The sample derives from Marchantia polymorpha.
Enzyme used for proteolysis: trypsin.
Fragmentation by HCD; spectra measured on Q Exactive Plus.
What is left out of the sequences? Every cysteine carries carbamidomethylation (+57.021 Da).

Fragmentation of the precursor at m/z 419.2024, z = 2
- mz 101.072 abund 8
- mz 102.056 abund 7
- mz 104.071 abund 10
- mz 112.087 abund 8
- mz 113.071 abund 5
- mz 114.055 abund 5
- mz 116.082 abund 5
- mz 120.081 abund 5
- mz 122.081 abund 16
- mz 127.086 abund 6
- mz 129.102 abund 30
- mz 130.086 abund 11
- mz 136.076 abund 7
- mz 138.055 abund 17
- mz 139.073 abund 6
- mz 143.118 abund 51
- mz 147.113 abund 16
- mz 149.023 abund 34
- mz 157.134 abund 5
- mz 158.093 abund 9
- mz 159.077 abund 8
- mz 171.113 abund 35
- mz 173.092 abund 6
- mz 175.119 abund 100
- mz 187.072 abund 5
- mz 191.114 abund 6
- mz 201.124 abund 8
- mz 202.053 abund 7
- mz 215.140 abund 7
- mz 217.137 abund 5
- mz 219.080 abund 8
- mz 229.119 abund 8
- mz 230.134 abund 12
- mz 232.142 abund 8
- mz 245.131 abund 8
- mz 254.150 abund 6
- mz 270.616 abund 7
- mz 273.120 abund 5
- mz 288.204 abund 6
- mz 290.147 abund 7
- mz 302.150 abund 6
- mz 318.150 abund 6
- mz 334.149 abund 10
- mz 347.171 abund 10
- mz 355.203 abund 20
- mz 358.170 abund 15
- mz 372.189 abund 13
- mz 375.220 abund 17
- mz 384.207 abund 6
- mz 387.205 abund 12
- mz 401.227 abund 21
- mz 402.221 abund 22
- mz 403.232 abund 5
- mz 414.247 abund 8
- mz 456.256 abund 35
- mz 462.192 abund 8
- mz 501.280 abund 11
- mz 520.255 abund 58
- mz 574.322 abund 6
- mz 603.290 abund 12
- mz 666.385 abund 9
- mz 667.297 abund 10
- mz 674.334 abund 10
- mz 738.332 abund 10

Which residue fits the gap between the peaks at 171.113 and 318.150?
Delta = 147.037; match: methionine (M) with oxidation (residue mass 147.035).

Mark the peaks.
y1 +R at 175.119, y4 +PM[Oxidation]T at 520.255, y5 +M[Oxidation] at 667.297, y5++ at 334.149, y6 +A at 738.332, b2 +VA at 171.113, b3 +M[Oxidation] at 318.150, y1-NH3 at 158.093, y4-CH4SO at 456.256, y5-CH4SO at 603.290, y5-CH4SO++ at 302.150, y6-CH4SO at 674.334, b3-CH4SO at 254.150, a2 at 143.118, precursor-CH4SO++ at 387.205, Imm-R-NH3 at 112.087

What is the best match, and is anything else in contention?
VAM[Oxidation]PM[Oxidation]TR (95%)

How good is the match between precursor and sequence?
Expected m/z 419.2015; deviation +2.1 ppm.

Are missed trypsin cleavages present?
No.

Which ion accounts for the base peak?
m/z: 175.119 | Ion: y1 | Description: the last residue (R), charge 1+